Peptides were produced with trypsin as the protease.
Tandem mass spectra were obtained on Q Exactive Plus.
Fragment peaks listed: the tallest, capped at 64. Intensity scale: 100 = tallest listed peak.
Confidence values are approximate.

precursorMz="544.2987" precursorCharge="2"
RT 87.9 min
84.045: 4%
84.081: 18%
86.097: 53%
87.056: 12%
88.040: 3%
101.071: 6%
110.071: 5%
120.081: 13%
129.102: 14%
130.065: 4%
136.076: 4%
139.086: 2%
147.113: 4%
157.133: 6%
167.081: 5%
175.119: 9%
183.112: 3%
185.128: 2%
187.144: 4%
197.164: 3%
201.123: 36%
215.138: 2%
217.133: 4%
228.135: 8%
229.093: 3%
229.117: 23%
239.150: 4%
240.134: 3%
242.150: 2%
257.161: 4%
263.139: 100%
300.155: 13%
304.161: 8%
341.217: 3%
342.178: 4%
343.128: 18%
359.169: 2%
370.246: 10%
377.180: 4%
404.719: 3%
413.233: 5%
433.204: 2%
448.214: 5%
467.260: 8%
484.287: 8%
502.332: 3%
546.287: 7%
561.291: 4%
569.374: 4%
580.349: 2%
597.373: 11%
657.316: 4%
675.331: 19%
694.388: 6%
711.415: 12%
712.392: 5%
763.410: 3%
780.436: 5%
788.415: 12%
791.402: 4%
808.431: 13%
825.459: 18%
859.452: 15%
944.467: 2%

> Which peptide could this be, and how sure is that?
KQININNPF (near certain)

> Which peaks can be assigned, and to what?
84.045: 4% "immonium Q-NH3"
84.081: 18% "immonium K-NH3"
86.097: 53% "immonium L/I"
87.056: 12% "immonium N"
88.040: 3% "?"
101.071: 6% "immonium Q"
110.071: 5% "?"
120.081: 13% "immonium F"
129.102: 14% "?"
130.065: 4% "?"
136.076: 4% "?"
139.086: 2% "?"
147.113: 4% "?"
157.133: 6% "?"
167.081: 5% "?"
175.119: 9% "?"
183.112: 3% "?"
185.128: 2% "?"
187.144: 4% "?"
197.164: 3% "?"
201.123: 36% "?"
215.138: 2% "?"
217.133: 4% "?"
228.135: 8% "int(IN)"
229.093: 3% "int(NN)"
229.117: 23% "?"
239.150: 4% "b2-H2O"
240.134: 3% "b2-NH3"
242.150: 2% "int(QI)"
257.161: 4% "b2"
263.139: 100% "y2"
300.155: 13% "?"
304.161: 8% "?"
341.217: 3% "int(INI)"
342.178: 4% "int(NIN)"
343.128: 18% "?"
359.169: 2% "y3-H2O"
370.246: 10% "b3"
377.180: 4% "y3"
404.719: 3% "b7-NH3++"
413.233: 5% "b7++"
433.204: 2% "?"
448.214: 5% "?"
467.260: 8% "b4-NH3"
484.287: 8% "b4"
502.332: 3% "?"
546.287: 7% "?"
561.291: 4% "?"
569.374: 4% "a5"
580.349: 2% "b5-NH3"
597.373: 11% "b5"
657.316: 4% "?"
675.331: 19% "?"
694.388: 6% "b6-NH3"
711.415: 12% "b6"
712.392: 5% "?"
763.410: 3% "?"
780.436: 5% "?"
788.415: 12% "?"
791.402: 4% "?"
808.431: 13% "b7-NH3"
825.459: 18% "b7"
859.452: 15% "?"
944.467: 2% "?"